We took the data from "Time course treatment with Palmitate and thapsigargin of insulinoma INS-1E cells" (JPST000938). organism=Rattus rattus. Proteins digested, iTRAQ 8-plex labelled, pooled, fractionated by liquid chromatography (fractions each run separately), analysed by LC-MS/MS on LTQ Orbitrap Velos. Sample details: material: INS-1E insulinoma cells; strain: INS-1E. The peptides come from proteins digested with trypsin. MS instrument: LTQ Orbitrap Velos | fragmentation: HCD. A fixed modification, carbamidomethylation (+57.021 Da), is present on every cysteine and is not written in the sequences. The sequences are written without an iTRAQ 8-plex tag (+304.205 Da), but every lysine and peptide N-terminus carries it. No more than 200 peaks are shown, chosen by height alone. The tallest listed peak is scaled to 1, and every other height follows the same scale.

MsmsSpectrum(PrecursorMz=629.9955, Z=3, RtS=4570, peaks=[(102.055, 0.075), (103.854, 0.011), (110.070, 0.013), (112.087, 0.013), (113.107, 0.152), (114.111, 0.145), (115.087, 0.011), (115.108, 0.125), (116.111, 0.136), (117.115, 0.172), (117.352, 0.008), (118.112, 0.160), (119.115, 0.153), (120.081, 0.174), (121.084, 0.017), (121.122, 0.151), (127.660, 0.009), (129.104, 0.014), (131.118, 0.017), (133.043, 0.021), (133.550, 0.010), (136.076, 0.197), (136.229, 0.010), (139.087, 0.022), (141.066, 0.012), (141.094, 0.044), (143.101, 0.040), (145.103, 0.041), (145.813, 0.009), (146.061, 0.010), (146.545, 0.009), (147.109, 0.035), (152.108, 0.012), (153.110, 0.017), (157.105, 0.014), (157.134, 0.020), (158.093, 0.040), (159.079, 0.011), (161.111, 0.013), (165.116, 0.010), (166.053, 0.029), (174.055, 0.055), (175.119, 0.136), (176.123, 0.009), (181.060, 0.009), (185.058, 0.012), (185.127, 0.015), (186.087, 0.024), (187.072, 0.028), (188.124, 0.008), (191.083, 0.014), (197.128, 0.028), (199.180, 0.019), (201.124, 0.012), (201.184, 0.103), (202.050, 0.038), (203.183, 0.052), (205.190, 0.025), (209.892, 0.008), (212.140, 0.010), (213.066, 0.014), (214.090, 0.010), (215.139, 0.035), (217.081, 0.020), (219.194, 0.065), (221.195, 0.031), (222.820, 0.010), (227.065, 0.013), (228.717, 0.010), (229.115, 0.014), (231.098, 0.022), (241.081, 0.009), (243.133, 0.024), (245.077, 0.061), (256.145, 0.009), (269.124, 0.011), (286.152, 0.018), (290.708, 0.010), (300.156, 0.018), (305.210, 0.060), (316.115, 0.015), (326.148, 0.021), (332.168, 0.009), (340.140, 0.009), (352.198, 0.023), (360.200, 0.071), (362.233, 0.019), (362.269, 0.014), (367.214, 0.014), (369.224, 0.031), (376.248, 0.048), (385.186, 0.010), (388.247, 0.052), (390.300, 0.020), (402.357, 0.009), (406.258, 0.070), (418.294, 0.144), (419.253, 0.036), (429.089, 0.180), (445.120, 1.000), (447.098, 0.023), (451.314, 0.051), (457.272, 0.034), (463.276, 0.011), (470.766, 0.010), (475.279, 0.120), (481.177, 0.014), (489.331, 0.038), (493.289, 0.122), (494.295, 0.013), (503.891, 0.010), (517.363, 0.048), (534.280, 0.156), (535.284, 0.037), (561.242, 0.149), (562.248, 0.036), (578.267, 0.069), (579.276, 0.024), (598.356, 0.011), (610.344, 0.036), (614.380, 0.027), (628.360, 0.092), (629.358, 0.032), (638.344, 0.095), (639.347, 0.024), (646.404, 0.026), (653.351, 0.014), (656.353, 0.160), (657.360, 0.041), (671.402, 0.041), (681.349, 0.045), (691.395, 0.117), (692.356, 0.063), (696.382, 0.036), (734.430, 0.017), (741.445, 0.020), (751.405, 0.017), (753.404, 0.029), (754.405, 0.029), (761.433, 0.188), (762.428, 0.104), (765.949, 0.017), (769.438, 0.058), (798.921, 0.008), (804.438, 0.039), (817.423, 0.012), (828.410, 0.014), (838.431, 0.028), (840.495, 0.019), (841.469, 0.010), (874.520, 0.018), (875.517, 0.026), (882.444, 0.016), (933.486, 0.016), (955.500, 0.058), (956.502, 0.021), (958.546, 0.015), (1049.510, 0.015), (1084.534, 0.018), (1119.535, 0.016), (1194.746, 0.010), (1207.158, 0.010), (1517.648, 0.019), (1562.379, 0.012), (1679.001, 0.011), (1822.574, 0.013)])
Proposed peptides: {"TSYLADEILW(+31.99)GQR": "90%"}
Modifications: dioxidation on W10; Formula: C77[13C]7H130N21[15N]O27; Calculated mass: 1886.9681 Da; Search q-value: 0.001; Protein match: ATP-sensitive inward rectifier potassium channel 11 (Kcnj11, P70673); Protein positions: 302-314; Observed mass: 1886.965 Da; Residues whose order the peaks leave open: G11-Q12
Annotated peaks: 175.119 -> y1, 360.200 -> y3, 578.267 -> y4, 804.438 -> y6, 933.486 -> y7, 1119.535 -> y9, 406.258 -> b1, 493.289 -> b2, 656.353 -> b3, 769.438 -> b4, 840.495 -> b5, 955.500 -> b6, 1084.534 -> b7, 157.105 -> y1-H2O, 158.093 -> y1-NH3, 286.152 -> y2-NH3, 561.242 -> y4-NH3, 475.279 -> b2-H2O, 638.344 -> b3-H2O, 628.360 -> a3, 741.445 -> a4, 300.156 -> internal LAD, 316.115 -> internal ADE, 102.055 -> imm(E), 112.087 -> imm(R-NH3), 136.076 -> imm(Y), 305.210 -> cleaved tag, 113.107 -> tag reporter, 114.111 -> tag reporter, 115.108 -> tag reporter, 116.111 -> tag reporter, 117.115 -> tag reporter, 118.112 -> tag reporter, 119.115 -> tag reporter, 121.122 -> tag reporter, 176.123 -> y1 M+1, 494.295 -> b2 M+1, 562.248 -> y4-NH3 M+1, 579.276 -> y4 M+1, 629.358 -> a3 M+1, 639.347 -> b3-H2O M+1, 657.360 -> b3 M+1, 956.502 -> b6 M+1